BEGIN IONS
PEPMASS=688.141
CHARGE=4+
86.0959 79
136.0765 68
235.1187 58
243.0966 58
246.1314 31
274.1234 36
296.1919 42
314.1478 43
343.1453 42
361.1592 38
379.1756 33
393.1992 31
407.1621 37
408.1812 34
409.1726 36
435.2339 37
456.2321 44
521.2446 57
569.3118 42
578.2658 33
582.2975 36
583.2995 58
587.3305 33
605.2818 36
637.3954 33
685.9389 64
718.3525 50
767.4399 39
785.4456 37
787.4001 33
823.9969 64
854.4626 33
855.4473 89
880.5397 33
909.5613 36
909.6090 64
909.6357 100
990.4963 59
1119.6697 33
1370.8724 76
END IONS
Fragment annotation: {"y8": 909.61, "y11(2+) +HQV": 637.40, "y12 +P": 1370.87, "y12(2+)": 685.94, "y14(2+) +LY": 824.00, "y15(2+) +L": 880.54, "b2 +LC(+57.02)": 274.12, "b5 +LSL": 587.33, "b6 +M": 718.35, "b4-18": 456.23, "b5-18": 569.31, "a2": 246.13, "imm(L/I)": 86.10, "imm(Y)": 136.08}
Likeliest peptide: LC(+57.02)LSLMSQGLLYPHQVPLVLQVLK, fairly high, 90%
Modifications: carbamidomethylation on C2; Molecular formula: C127H213N31O32S2; Calculated mass: 2748.5434 Da; Intensity explained: 38%; Bonds covered: 8 of 23; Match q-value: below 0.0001; From protein: Proteasome activator complex subunit 4 (PSME4, Q14997)

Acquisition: The sample was prepared from Homo sapiens. The sample: material: induced pluripotent stem cells; strain: 32R1-P32. Digestion protease: trypsin. Data were collected on TripleTOF 5600.